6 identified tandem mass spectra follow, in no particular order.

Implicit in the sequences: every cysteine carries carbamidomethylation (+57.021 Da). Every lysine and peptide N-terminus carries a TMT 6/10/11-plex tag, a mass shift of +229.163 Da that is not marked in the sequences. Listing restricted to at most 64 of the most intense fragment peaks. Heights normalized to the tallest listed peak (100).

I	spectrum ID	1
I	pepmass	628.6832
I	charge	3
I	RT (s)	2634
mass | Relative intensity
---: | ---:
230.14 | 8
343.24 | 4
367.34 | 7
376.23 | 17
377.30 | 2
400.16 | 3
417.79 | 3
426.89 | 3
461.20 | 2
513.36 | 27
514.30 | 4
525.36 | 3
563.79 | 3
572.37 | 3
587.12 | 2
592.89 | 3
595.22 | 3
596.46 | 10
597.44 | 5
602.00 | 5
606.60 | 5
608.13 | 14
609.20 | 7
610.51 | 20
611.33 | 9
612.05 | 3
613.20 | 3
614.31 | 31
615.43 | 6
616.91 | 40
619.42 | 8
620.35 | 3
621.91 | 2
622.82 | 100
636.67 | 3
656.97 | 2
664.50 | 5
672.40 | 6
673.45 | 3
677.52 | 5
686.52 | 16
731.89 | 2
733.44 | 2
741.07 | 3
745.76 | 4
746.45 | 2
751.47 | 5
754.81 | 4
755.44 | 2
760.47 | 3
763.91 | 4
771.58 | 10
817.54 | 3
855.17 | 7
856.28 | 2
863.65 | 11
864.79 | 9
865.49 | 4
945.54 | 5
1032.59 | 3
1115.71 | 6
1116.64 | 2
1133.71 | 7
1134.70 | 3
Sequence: LTQTSGQSTHTHK
Certainty: high
Peak assignments: 343.24 [b1] | 376.23 [y1] | 377.30 [y1 isotope] | 513.36 [y2] | 514.30 [y2 isotope] | 572.37 [b3] | 596.46 [y3-18] | 597.44 [y3-18 isotope] | 614.31 [y3] | 615.43 [y3 isotope] | 622.82 [precursor-18^3] | 656.97 [y10^2] | 686.52 [b11^2] | 733.44 [y4-18] | 751.47 [y4] | 760.47 [b5] | 771.58 [y12^2] | 817.54 [b6] | 945.54 [b7] | 1032.59 [b8] | 1133.71 [b9] | 1134.70 [b9 isotope]

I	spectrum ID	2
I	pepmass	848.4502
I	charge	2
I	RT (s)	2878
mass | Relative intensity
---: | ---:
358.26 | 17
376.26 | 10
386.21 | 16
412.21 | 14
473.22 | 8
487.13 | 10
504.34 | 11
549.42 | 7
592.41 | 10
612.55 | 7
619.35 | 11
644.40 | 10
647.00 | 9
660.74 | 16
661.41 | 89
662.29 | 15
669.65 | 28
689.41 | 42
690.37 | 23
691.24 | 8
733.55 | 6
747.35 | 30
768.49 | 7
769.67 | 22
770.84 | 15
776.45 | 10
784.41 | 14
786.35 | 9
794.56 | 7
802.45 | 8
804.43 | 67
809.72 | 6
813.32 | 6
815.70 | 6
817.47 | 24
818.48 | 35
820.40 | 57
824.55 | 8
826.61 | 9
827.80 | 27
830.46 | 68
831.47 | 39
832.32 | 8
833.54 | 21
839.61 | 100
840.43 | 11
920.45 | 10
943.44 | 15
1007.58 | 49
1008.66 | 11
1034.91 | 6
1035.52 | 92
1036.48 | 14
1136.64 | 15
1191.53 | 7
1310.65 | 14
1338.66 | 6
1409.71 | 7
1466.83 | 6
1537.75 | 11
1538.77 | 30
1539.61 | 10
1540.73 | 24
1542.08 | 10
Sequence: GVSSESSGDREK
Certainty: high
Peak assignments: 358.26 [a2 or y1-18] | 376.26 [y1] | 386.21 [b2] | 473.22 [b3] | 504.34 [y7^2] | 612.55 [y9^2] | 644.40 [y3-17] | 647.00 [y10-18^2] | 661.41 [y3] | 662.29 [y3 isotope] | 689.41 [b5] | 690.37 [b5 isotope] | 776.45 [y4 or b6] | 833.54 [y5] | 839.61 [precursor-18^2] | 920.45 [b8 or y6] | 1007.58 [y7] | 1008.66 [y7 isotope] | 1035.52 [b9] | 1036.48 [b9 isotope] | 1136.64 [y8] | 1191.53 [b10] | 1310.65 [y10] | 1409.71 [y11]

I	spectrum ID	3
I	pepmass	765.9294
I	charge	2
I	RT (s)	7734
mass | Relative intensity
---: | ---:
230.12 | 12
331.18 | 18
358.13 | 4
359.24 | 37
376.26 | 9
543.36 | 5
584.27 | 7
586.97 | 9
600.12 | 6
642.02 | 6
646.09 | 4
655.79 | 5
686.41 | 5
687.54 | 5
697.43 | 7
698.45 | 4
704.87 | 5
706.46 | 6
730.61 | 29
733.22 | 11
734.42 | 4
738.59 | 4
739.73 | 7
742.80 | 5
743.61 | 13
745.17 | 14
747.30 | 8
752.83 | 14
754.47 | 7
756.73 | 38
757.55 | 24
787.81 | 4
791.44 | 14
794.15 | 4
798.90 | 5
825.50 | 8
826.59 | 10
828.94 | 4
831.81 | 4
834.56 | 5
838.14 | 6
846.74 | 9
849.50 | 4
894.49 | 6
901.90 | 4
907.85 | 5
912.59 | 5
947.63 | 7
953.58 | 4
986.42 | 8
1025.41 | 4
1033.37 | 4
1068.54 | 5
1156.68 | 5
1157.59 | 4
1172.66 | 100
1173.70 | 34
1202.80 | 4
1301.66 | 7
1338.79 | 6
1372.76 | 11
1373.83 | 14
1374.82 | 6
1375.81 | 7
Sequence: EPQLQSMLSLR
Certainty: high
Peak assignments: 331.18 [a1] | 359.24 [b1] | 584.27 [b3] | 586.97 [y10^2] | 697.43 [b4] | 698.45 [b4 isotope] | 706.46 [y6] | 756.73 [precursor-18^2] | 825.50 [b5] | 834.56 [y7] | 894.49 [b6-18] | 912.59 [b6] | 947.63 [y8] | 1025.41 [b7-18] | 1156.68 [b8] | 1157.59 [b8 isotope] | 1172.66 [y10] | 1173.70 [y10 isotope] | 1338.79 [b10-18]

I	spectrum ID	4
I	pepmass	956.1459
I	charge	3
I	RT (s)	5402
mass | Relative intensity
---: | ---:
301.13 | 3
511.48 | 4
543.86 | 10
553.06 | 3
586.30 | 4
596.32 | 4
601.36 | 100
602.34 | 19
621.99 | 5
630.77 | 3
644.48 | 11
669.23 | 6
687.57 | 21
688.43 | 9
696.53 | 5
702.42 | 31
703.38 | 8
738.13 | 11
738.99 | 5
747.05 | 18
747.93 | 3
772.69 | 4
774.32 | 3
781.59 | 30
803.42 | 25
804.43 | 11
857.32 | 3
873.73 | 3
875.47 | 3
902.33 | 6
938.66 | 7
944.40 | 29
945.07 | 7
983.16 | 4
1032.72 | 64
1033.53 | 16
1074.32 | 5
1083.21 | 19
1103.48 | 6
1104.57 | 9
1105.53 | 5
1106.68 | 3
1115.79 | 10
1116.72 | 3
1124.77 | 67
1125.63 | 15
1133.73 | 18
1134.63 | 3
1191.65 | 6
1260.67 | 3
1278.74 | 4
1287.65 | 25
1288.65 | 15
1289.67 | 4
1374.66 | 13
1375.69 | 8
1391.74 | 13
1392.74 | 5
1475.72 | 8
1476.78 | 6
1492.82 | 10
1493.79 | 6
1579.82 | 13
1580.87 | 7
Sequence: APLSSSSSSASSITSPSSNVTTPNSQR
Certainty: high
Peak assignments: 511.48 [b3] | 601.36 [y5] | 602.34 [y5 isotope] | 644.48 [y12^2] | 687.57 [b13-18^2 or y13^2] | 696.53 [b13^2] | 702.42 [y6] | 703.38 [y6 isotope] | 738.13 [b14-18^2 or y14^2] | 747.05 [b14^2] | 781.59 [b15-18^2] | 803.42 [y7] | 804.43 [y7 isotope] | 983.16 [b19^2] | 1032.72 [b20^2] | 1083.21 [b21^2] | 1103.48 [y10] | 1104.57 [b10] | 1105.53 [b10 isotope] | 1124.77 [b22-18^2] | 1133.73 [b22^2] | 1191.65 [b11] | 1260.67 [b12-18] | 1278.74 [b12] | 1287.65 [y12] | 1288.65 [y12 isotope] | 1374.66 [y13] | 1375.69 [y13 isotope] | 1391.74 [b13] | 1392.74 [b13 isotope] | 1475.72 [y14] | 1476.78 [y14 isotope] | 1492.82 [b14] | 1493.79 [b14 isotope] | 1579.82 [b15] | 1580.87 [b15 isotope]

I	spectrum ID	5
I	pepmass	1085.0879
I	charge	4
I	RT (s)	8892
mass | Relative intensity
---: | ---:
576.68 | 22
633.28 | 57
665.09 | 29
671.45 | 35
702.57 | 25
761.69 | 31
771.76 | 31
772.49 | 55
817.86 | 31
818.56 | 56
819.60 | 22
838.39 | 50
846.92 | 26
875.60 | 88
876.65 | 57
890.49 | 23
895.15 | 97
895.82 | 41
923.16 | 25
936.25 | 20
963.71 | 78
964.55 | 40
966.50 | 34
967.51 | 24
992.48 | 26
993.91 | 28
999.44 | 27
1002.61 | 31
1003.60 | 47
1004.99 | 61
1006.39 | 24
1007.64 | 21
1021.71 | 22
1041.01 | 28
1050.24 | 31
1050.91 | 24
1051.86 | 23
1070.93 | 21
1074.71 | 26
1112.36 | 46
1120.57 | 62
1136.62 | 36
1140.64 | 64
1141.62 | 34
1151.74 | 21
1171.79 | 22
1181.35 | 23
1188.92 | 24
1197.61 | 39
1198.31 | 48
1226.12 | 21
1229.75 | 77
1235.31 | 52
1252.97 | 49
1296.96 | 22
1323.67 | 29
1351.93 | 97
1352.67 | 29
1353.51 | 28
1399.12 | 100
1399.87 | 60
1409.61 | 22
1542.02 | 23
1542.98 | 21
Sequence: DVLKEEGVSFLINTFEGGGCGQPSGILAQPTLLYLR
Certainty: fairly high
Peak assignments: 665.09 [b8^2] | 875.60 [y7] | 876.65 [y7 isotope] | 895.15 [b12^2] | 1002.61 [b14^2] | 1003.60 [y8] | 1074.71 [y9] | 1140.64 [b16^2] | 1188.92 [b18-18^2] | 1197.61 [b18^2] | 1226.12 [b19^2] | 1229.75 [b7] | 1399.12 [b22^2] | 1542.02 [y14] | 1542.98 [y14 isotope]

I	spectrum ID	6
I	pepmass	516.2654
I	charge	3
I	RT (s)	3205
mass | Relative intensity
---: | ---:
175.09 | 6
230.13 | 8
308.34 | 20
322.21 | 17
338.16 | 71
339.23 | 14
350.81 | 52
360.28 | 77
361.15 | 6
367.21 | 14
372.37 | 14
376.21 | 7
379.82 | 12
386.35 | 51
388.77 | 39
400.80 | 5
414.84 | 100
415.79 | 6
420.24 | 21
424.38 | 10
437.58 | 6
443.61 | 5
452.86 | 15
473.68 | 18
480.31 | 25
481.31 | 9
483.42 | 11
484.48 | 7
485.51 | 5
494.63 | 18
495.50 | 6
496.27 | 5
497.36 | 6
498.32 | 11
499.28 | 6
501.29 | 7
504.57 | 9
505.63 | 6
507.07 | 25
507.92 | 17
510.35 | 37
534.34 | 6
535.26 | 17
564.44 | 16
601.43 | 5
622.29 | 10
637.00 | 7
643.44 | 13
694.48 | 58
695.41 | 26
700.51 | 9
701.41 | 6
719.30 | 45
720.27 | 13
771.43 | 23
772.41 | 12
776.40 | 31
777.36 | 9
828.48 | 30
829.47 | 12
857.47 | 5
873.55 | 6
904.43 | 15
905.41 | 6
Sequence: HLYGAGPSDSGTR
Certainty: high
Peak assignments: 175.09 [y1] | 322.21 [b3^2] | 350.81 [b4^2] | 360.28 [y7^2] | 367.21 [b1] | 379.82 [y8-18^2] | 386.35 [b5^2] | 388.77 [y8^2] | 414.84 [b6^2] | 420.24 [y4] | 424.38 [y9^2] | 452.86 [y10^2] | 480.31 [b2] | 481.31 [b2 isotope] | 507.07 [b8^2] | 510.35 [precursor-18^3] | 534.34 [y11^2] | 535.26 [y5] | 564.44 [b9^2] | 622.29 [y6] | 643.44 [b3] | 700.51 [b4] | 701.41 [b4 isotope] | 719.30 [y7] | 720.27 [y7 isotope] | 771.43 [b5] | 772.41 [b5 isotope] | 776.40 [y8] | 777.36 [y8 isotope] | 828.48 [b6] | 829.47 [b6 isotope] | 904.43 [y10] | 905.41 [y10 isotope]

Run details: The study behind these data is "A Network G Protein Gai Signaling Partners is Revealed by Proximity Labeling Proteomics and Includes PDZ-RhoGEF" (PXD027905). Species sampled: Homo sapiens. Proteolysis was carried out with trypsin. Measured on Orbitrap Fusion (CID). Fragment m/z values are accurate only to about 0.5.